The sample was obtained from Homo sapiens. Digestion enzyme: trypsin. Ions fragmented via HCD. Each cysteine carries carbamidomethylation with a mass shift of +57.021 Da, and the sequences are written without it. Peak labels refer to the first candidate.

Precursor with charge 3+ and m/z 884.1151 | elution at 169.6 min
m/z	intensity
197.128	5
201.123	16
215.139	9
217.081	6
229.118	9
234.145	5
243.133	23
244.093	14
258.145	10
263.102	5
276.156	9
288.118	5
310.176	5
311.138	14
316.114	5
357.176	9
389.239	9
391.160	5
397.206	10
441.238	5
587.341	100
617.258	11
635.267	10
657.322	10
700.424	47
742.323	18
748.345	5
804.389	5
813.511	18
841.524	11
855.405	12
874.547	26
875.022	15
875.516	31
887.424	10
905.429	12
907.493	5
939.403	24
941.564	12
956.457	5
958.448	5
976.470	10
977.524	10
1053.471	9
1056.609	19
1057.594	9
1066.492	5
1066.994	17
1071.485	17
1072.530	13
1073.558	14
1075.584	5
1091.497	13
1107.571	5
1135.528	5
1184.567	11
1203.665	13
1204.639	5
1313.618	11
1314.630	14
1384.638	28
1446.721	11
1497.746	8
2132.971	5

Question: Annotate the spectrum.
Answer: 276.156 [y2], 389.239 [y3], 587.341 [y5], 700.424 [y6], 813.511 [y7], 941.564 [y8], 1056.609 [y9], 1203.665 [y10], 1446.721 [y12], 243.133 [b2], 657.322 [b6], 804.389 [b7], 905.429 [b8], 976.470 [b9], 1091.497 [b10], 258.145 [y2-H2O], 887.424 [b8-H2O], 958.448 [b9-H2O], 215.139 [a2], 201.123 [int DL-CO], 229.118 [int DL], 244.093 [int DQ], 263.102 [int FD], 288.118 [int TAD], 357.176 [int LDQ], 391.160 [int DQF]

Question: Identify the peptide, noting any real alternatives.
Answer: LEAQSQFTADLDQFDQLLPTLEK
Reliability: 99%

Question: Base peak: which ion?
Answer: The ion y5 gives the peak at m/z 587.341; it corresponds to the last 5 residues (PTLEK), charge 1+.

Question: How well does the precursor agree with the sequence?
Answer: Calc. m/z 884.1131, error +2.3 ppm.